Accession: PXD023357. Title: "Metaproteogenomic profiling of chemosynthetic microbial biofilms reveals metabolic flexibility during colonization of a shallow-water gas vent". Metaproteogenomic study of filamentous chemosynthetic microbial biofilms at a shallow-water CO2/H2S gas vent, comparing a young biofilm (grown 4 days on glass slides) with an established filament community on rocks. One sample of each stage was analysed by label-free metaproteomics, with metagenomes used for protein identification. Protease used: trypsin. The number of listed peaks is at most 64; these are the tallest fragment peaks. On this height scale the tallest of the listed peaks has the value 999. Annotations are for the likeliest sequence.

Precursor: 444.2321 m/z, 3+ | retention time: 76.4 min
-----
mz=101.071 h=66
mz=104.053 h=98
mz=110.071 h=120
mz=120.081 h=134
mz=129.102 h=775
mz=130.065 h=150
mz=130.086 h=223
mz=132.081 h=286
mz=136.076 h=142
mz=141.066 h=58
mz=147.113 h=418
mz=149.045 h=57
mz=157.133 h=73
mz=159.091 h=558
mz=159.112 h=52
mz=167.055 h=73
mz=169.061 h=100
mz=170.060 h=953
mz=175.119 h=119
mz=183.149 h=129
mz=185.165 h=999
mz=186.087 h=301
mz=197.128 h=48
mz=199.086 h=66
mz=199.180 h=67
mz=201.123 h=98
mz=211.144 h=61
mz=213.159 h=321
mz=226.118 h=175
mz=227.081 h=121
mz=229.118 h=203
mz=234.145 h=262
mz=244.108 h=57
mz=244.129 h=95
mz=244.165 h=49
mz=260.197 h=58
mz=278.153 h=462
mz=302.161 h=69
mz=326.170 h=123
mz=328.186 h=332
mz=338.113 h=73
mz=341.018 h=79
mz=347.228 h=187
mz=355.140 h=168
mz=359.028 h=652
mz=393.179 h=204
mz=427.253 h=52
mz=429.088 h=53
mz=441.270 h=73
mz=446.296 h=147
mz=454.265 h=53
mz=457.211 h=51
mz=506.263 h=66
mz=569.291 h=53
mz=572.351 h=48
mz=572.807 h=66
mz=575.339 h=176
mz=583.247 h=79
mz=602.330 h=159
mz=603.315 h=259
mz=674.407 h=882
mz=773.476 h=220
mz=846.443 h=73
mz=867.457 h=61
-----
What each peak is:
147.113 → y1
278.153 → y2
393.179 → y3
506.263 → y4
603.315 → y5
302.161 → y5(2+)
846.443 → y7
572.807 → y10(2+)
244.108 → b2
129.102 → y1-H2O
130.086 → y1-NH3
355.140 → b3-NH3
583.247 → b5-NH3
326.170 → internal PID
454.265 → internal IDKP
457.211 → internal PIDM
101.071 → immonium Q
104.053 → immonium M
159.091 → immonium W
Top hit: WGQIDKPIDMK - secure
Modified residues: none; Molecular formula: C60H95N15O17S; Monoisotopic mass: 1329.6751 Da; Bond coverage: 8 of 10; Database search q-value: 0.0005